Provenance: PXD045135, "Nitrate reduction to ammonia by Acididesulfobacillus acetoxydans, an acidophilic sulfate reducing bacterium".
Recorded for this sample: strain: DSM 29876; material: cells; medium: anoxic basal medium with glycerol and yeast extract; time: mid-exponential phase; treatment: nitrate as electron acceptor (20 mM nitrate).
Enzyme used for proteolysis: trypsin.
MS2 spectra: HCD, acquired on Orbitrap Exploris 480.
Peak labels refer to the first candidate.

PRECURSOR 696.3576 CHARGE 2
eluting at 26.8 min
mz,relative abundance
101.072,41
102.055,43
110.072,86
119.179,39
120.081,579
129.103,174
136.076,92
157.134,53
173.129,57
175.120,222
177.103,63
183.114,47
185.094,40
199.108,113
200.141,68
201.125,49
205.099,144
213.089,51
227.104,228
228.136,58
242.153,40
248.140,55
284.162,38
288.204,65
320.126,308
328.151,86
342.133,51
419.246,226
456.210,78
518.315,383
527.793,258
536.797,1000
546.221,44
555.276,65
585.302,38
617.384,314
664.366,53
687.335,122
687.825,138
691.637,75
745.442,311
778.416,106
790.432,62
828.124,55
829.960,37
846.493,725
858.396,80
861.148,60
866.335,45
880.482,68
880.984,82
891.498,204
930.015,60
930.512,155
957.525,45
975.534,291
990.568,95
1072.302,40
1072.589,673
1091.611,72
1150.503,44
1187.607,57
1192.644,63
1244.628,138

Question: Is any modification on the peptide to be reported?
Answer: No, nothing to report.

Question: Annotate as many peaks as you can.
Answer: 175.120 -> y1 +R, 288.204 -> y2 +L, 419.246 -> y3 +M, 518.315 -> y4 +V, 617.384 -> y5 +V, 745.442 -> y6 +Q, 846.493 -> y7 +T, 975.534 -> y8 +E, 1072.589 -> y9 +P, 536.797 -> y9^2, 1187.607 -> y10 +D, 1244.628 -> y11 +G, 205.099 -> b2 +FG, 320.126 -> b3 +D, 546.221 -> b5 +PE, 957.525 -> y8-18, 527.793 -> y9-18^2, 585.302 -> y10-18^2, 177.103 -> a2, 185.094 -> DP-28 internal, 199.108 -> PE-28 internal, 200.141 -> QV-28 internal, 213.089 -> DP internal, 227.104 -> PE internal, 228.136 -> QV internal, 328.151 -> PET internal, 342.133 -> DPE internal, 456.210 -> PETQ internal, 555.276 -> PETQV internal, 101.072 -> imm. Q, 102.055 -> imm. E, 120.081 -> imm. F

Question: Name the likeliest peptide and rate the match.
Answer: {"FGDPETQVVMLR": "99%"}
Further peaks fit a co-eluting peptide: LSTTVINSYLGPK, charge 2, m/z 696.89; its peaks: 201.125 -> b2, 664.366 -> y6, 778.416 -> y7, 891.498 -> y8, 990.568 -> y9, 1091.611 -> y10